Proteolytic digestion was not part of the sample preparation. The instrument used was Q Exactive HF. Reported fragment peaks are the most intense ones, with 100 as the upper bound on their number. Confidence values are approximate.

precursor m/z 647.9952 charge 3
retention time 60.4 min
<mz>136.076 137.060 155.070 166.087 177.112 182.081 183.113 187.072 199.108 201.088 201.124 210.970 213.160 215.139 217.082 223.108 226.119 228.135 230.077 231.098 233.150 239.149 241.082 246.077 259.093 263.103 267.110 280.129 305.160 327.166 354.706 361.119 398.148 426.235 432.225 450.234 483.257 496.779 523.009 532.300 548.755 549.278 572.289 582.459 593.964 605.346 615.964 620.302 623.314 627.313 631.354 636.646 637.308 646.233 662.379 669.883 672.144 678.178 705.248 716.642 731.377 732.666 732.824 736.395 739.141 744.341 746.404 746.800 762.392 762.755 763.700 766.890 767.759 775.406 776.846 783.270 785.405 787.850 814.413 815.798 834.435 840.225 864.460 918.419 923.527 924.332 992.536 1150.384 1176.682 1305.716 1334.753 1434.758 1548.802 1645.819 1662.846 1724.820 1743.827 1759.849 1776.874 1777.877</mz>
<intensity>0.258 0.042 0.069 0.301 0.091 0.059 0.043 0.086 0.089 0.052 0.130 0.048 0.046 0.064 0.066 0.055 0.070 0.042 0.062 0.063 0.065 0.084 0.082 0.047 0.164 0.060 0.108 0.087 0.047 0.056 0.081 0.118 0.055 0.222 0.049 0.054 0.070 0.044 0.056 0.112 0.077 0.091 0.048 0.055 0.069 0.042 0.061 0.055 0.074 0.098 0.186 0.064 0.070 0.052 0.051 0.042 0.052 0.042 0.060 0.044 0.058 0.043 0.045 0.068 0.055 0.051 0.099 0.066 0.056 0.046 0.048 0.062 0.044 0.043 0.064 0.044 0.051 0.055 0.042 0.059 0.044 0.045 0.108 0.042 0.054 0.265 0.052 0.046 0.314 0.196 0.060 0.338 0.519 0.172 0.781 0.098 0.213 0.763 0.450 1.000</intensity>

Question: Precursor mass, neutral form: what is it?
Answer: First m/z − 1.00728, then × 3: 1940.964 Da.

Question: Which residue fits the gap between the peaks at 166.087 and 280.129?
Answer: They sit 114.042 apart, and that matches asparagine (N) (residue mass 114.043).

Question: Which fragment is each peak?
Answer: 1662.846 b14, 1759.849 b15-NH3, 1548.802 b13, 1776.874 b15, 1434.758 b12, 1176.682 b10, 166.087 y1, 1305.716 b11, 1645.819 b14-NH3, 532.300 b9(2+), 864.460 b7, 267.110 b2, 280.129 y2, 623.314 b5, 736.395 b6, 263.103 y2-NH3, 496.779 b8(2+)

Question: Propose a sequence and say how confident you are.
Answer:
1. HEKEVLQKAIEENNNF	0.99

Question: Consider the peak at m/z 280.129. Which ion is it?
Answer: m/z 280.129 is assigned as y2, that is, the last 2 residues (NF), charge 1+.

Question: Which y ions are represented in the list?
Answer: y1 and y2.